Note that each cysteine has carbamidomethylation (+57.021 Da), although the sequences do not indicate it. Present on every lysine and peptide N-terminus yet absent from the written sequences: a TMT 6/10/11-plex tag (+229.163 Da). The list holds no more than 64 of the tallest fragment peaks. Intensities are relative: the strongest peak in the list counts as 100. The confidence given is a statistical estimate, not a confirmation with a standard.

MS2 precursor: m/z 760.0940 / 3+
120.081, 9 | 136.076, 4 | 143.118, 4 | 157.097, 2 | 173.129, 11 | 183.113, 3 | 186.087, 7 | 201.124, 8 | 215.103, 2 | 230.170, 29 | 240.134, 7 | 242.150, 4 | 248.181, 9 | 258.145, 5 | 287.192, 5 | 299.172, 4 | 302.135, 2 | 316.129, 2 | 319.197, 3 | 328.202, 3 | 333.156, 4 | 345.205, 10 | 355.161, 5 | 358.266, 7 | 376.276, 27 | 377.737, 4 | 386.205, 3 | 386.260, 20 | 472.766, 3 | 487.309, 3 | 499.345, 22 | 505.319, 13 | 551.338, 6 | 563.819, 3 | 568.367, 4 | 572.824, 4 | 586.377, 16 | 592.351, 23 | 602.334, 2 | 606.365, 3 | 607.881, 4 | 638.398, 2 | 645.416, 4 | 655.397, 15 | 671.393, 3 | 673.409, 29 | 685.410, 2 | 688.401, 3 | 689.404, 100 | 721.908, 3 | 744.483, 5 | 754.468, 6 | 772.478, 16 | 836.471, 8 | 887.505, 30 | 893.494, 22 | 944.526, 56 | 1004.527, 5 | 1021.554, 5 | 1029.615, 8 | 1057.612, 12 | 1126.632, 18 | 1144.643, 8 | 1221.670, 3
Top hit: GVISSVDGISLQGFPSEK
Confidence: 99%
Also possible: none close
Modified residues: only the fixed ones | Elemental formula: C96[13C]8H170N22[15N]2O32 | Theoretical neutral mass: 2277.2622 Da | Precursor mass error: -0.9 ppm | Matched intensity: 89% | Backbone bonds with an ion: 17 of 17 | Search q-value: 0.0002 | Protein match: Zinc finger FYVE domain-containing protein 16 (ZFYVE16, Q7Z3T8) | Location: 1396-1413 | Observed mass: 2277.260 Da | Stretches of unproven order: none
Fragment annotation:
y_1 +K: 376.276
y_2 +E: 505.319
y_3 +S: 592.351
y_4 +P: 689.404
y_4(2+): 345.205
y_5 +F: 836.471
y_6 +G: 893.494
y_7 +Q: 1021.554
y_9 +SL: 1221.670
b_1 +G: 287.192
b_2 +V: 386.260
b_3 +I: 499.345
b_4 +S: 586.377
b_5 +S: 673.409
b_6 +V: 772.478
b_7 +D: 887.505
b_8 +G: 944.526
b_9 +I: 1057.612
b_10 +S: 1144.643
y_2-H2O: 487.309
y_4-H2O: 671.393
y_7-NH3: 1004.527
y_9-H2O(2+): 602.334
b_4-H2O: 568.367
b_5-H2O: 655.397
b_6-H2O: 754.468
b_10-H2O: 1126.632
a_2: 358.266
a_5: 645.416
a_6: 744.483
a_9: 1029.615
internal IS-CO: 173.129
internal IS-H2O: 183.113
internal QG: 186.087
internal IS: 201.124
internal VD: 215.103
internal GIS-H2O: 240.134
internal LQ: 242.150
internal GIS: 258.145
internal LQG: 299.172
internal SVD: 302.135
internal QGF: 333.156
internal SLQG: 386.205
immonium F: 120.081
whole tag: 230.170

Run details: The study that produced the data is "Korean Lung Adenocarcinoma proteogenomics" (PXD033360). Source species: Homo sapiens. Recorded for this sample: material: lung tissue; clinical group: never-smoker lung adenocarcinoma without EGFR or ALK alteration; extract: tryptic peptides, high-pH reversed-phase fraction, global proteome; fraction: 4. Proteins were digested with trypsin. These are HCD spectra acquired on Q Exactive.